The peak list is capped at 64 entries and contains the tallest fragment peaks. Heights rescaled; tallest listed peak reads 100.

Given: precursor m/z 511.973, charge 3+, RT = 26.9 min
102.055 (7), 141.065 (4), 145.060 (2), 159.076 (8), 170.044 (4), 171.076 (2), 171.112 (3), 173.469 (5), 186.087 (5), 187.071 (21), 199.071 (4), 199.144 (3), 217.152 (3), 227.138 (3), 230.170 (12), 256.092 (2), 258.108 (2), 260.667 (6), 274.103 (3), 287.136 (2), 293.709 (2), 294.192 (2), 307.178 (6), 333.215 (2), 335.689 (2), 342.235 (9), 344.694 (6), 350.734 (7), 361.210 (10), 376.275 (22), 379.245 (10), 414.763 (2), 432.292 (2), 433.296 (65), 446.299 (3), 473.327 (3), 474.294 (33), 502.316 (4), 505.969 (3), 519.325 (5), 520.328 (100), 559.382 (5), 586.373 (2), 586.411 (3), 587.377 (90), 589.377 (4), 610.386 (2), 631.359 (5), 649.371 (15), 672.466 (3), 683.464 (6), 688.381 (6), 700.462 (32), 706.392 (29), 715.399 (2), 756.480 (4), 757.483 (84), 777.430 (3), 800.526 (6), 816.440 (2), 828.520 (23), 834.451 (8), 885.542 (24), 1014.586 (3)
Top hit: [TMT6plex]-MLLLGAGESGK[TMT6plex], probability 0.99
Calculated monoisotopic mass: 1532.9002 Da
Matched intensity: 87%
Cleavages seen: 10 of 10
Taxon: Chaetomium thermophilum
Neutral mass: 1532.897 Da
Peak identities: immonium E at 102.055 | SG internal at 145.060 | GE-CO internal at 159.076 | LG internal at 171.112 | GAG internal at 186.087 | GE internal at 187.071 | y2^2+ at 217.152 | tag ion at 230.170 | GES-H2O internal at 256.092 | AGE internal at 258.108 | y3^2+ at 260.667 | GES internal at 274.103 | a1 at 333.215 | y5-H2O^2+ at 344.694 | b1 at 361.210 | y1 at 376.275 | y2 at 433.296 | a2 at 446.299 | b2 at 474.294 | y3-H2O at 502.316 | prec-H2O^3+ at 505.969 | y3 at 520.328 | a3 at 559.382 | b3 at 587.377 | y4-H2O at 631.359 | y4 at 649.371 | a4 at 672.466 | y5-H2O at 688.381 | b4 at 700.462 | y5 at 706.392 | b5 at 757.483 | y6 at 777.430 | a6 at 800.526 | y7-H2O at 816.440 | b6 at 828.520 | y7 at 834.451 | b7 at 885.542 | b8 at 1014.586

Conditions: Sample from Thermochaetoides thermophila. Protease for the digest: trypsin. Spectra from Q Exactive Plus, fragmentation method HCD.